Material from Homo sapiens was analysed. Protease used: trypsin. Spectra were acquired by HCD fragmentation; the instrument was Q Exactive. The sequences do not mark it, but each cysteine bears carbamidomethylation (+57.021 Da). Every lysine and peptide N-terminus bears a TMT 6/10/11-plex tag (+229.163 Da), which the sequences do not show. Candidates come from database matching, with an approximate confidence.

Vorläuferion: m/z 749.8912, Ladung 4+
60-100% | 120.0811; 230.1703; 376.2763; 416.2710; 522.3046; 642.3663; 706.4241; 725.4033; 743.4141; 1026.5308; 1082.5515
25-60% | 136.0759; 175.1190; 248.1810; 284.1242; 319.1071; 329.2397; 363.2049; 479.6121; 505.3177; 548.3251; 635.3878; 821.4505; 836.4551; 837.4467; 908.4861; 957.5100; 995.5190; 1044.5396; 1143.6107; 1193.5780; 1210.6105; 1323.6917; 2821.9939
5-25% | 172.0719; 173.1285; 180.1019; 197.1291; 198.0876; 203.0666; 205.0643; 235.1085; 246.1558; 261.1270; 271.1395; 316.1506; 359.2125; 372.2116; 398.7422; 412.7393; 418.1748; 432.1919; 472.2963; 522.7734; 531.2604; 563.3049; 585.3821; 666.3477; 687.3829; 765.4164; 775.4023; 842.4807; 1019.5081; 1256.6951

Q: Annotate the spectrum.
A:
175.12 y1 +R
246.16 y2 +A
522.30 y4 +YL
635.39 y5 +I
706.42 y6 +A
821.45 y7 +D
908.49 y8 +S
995.52 y9 +S
1082.55 y10 +S
1210.61 y11 +Q
1323.69 y12 +L
329.24 b1 +V
416.27 b2 +S
642.37 b4 +PE
743.41 b5 +T
842.48 b6 +V
957.51 b7 +D
1044.54 b8 +S
1143.61 b9 +V
1256.70 b10 +I
1193.58 y11-NH3
725.40 b5-H2O
1026.53 b8-H2O
172.07 internal-GN
203.07 internal-DS
205.06 internal-M[+15.9949]G
261.13 internal-IM[+15.9949]
271.14 internal-GNV
316.15 internal-TVD
319.11 internal-M[+15.9949]GN
418.17 internal-M[+15.9949]GNV
432.19 internal-IM[+15.9949]GN
136.08 immonium Y
230.17 cleaved tag

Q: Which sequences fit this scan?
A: VSPETVDSVIM[+15.9949]GNVLQSSSDAIYLAR
Certainty: high

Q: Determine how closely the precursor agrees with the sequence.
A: Referenced to the computed m/z of 749.8917, the error is -0.6 ppm.

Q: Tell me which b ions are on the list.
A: b1, b2, b4, b5, b6, b7, b8, b9 and b10.

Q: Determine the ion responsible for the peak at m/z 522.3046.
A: The identity of the m/z 522.3046 peak is y4: the last 4 residues (YLAR), charge 1+.